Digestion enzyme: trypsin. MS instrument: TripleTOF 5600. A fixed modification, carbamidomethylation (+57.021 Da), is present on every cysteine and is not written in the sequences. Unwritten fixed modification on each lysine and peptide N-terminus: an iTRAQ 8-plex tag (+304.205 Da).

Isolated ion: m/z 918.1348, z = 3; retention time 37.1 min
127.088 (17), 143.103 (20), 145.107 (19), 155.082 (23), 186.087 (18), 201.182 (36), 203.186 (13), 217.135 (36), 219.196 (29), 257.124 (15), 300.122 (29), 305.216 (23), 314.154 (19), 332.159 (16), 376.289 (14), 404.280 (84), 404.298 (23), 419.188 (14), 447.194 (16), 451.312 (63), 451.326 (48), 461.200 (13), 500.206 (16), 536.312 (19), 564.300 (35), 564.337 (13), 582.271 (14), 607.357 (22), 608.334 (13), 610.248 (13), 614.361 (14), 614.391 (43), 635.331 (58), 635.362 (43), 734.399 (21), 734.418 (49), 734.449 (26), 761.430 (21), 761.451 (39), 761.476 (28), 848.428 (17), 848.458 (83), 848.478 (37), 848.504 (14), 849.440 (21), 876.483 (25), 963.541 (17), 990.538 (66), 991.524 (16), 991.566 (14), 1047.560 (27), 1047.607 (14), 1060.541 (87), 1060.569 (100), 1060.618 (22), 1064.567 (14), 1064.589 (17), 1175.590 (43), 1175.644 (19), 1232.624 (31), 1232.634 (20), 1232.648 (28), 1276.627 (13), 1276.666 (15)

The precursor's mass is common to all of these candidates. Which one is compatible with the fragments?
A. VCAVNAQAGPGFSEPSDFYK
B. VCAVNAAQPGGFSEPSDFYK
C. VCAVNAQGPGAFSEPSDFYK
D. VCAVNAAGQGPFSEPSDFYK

Option D, VCAVNAAGQGPFSEPSDFYK. The counts of b and y ions that match are 10 for A, 10 for B, 10 for C and 12 for D.

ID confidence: firm, 99%
Fragment ions: int NAA at 257.124, int PSD at 300.122, intact tag at 305.216, int PFS at 332.159, a1 at 376.289, b1 at 404.280, y1 at 451.312, int PFSE at 461.200, a2 at 536.312, a3 at 607.357, int PSDFY at 610.248, y2 at 614.391, b4 at 734.418, y3 at 761.451, b5 at 848.458, y4 at 876.483, b7 at 990.538, b8 at 1047.560, y6 at 1060.569, b10 at 1232.634, y8 at 1276.627